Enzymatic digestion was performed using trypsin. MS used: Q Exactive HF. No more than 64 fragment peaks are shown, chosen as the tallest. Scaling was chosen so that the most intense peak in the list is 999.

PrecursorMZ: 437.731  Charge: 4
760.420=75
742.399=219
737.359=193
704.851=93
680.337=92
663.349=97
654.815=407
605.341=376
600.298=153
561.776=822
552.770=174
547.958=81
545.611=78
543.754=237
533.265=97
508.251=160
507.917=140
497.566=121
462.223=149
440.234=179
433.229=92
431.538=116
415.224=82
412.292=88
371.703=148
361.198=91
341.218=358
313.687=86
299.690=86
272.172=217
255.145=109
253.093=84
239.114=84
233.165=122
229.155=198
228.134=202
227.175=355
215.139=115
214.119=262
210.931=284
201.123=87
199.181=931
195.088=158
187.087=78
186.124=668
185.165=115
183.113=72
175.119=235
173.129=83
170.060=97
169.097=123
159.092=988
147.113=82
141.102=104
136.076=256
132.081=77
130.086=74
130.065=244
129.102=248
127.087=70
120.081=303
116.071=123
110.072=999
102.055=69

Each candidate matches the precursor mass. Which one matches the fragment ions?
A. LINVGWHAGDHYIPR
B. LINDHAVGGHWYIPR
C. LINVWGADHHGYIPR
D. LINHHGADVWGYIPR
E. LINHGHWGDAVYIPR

The answer is LINVWGADHHGYIPR, option C.

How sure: secure, 99%
Marked peaks:
- 110.072: imm(H)
- 159.092: imm(W)
- 199.181: a2
- 561.776: y10^2+
- 186.124: NV-CO internal
- 654.815: y11^2+
- 605.341: y5
- 341.218: b3
- 227.175: b2
- 214.119: NV internal
- 136.076: imm(Y)
- 175.119: y1
- 742.399: y6
- 272.172: y2
- 228.134: IN internal
- 440.234: y7^2+
- 552.770: y10-H2O^2+
- 508.251: y13^3+ iso1
- 195.088: HG internal
- 371.703: y6^2+
- 507.917: y13^3+
- 255.145: y2-NH3
- 533.265: y9^2+
- 433.229: parent-H2O^4+
- 253.093: DH internal
- 545.611: y14^3+